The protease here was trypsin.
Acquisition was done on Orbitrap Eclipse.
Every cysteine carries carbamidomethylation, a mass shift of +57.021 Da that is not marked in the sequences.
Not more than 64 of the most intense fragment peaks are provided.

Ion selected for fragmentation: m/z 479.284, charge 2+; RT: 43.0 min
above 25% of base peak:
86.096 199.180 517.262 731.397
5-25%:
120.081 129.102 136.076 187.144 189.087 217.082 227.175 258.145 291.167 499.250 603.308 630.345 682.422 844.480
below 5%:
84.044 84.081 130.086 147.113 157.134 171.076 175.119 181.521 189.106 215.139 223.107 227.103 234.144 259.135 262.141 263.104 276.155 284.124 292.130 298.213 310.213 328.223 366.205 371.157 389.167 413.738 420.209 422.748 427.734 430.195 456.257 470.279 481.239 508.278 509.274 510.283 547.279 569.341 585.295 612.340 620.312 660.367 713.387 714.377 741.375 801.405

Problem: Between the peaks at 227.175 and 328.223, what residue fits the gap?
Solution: Taking the difference yields 101.048, in agreement with threonine (T), residue mass 101.048.

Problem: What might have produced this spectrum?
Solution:
  LITLPEGSK 0.99

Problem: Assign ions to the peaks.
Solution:
  731.397 y7
  199.180 a2
  517.262 y5
  86.096 imm(L/I)
  129.102 y1-H2O
  227.175 b2
  844.480 y8
  630.345 y6
  291.167 y3
  499.250 y5-H2O
  187.144 IT-CO internal
  328.223 b3
  422.748 y8 2+
  84.081 imm(K-NH3)
  147.113 y1
  713.387 y7-H2O
  371.157 PEGS internal
  310.213 b3-H2O
  470.279 p-H2O 2+
  215.139 IT internal
  284.124 PEG internal
  413.738 y8-H2O 2+
  130.086 y1-NH3
  227.103 PE internal
  366.205 y7 2+
  84.044 imm(E-H2O)
  420.209 y4
  234.144 y2
  259.135 y5 2+
  612.340 y6-H2O